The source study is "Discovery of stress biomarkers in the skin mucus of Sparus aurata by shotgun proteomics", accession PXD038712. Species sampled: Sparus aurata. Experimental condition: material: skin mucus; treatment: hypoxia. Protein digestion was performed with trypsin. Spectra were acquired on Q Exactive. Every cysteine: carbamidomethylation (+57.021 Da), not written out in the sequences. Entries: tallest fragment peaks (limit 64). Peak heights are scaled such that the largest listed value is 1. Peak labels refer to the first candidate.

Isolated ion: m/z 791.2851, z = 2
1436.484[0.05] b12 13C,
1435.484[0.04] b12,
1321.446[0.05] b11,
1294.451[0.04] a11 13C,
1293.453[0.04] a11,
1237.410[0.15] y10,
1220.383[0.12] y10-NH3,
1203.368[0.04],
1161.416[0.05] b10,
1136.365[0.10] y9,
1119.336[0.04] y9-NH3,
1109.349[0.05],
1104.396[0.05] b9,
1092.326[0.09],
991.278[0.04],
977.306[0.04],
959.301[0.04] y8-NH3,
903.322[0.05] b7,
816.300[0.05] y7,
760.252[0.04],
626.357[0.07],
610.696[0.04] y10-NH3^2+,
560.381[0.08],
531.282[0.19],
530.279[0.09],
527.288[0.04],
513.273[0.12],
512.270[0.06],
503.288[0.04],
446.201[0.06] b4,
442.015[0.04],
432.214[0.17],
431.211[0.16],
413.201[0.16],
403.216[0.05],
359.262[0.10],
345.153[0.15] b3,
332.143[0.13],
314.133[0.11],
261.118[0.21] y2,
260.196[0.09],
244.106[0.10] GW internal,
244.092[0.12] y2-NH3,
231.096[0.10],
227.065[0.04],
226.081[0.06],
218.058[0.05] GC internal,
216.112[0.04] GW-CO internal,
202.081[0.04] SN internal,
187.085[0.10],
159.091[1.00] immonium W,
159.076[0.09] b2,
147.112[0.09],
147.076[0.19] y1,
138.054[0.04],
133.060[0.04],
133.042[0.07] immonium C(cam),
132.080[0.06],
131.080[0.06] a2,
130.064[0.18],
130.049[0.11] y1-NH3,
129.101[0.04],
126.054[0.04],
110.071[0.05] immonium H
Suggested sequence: TGWTCCHSNGCNQ
Confidence: 99%
PTMs: only the fixed ones | Elemental formula: C60H88N22O23S3 | Calculated mass: 1580.5555 Da | Mass error: +0.1 ppm | Neutral mass: 1580.556 Da